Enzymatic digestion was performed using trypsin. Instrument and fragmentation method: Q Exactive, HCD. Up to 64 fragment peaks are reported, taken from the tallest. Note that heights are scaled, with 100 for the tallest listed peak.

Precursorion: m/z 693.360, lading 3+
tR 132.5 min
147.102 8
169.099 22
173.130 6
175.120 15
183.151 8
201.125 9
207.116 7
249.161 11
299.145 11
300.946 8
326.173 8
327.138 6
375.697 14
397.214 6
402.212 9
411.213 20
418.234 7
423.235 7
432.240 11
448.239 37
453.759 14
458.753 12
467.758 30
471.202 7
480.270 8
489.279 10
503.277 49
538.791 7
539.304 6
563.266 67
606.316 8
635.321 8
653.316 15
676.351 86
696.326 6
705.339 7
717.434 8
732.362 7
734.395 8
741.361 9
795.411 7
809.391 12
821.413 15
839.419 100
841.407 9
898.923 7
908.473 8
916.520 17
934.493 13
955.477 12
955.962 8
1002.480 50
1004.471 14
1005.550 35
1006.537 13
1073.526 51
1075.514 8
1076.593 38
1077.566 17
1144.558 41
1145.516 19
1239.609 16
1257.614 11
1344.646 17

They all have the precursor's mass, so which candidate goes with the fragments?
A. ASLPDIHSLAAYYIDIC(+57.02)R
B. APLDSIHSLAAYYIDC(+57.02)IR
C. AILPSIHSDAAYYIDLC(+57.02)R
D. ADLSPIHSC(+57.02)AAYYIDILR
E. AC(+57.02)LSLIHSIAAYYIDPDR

B. Compare the matched b and y ions: 20 for A, 25 for B, 14 for C, 7 for D and 3 for E.

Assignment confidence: very high
What each peak is: 175.12 y1 | 448.24 y3 | 563.27 y4 | 676.35 y5 | 839.42 y6 | 1002.48 y7 | 1073.53 y8 | 1144.56 y9 | 1257.61 y10 | 1344.65 y11 | 741.36 y12++ | 841.41 y14++ | 898.92 y15++ | 955.48 y16++ | 169.10 b2 | 397.21 b4 | 734.40 b7 | 821.41 b8 | 411.21 b8++ | 934.49 b9 | 467.76 b9++ | 1005.55 b10 | 503.28 b10++ | 1076.59 b11 | 538.79 b11++ | 1239.61 y10-H2O | 732.36 y12-H2O++ | 402.21 b8-H2O++ | 458.75 b9-H2O++ | 173.13 internal SI-CO | 201.13 internal SI | 299.15 internal YY-CO | 326.17 internal PLD | 327.14 internal YY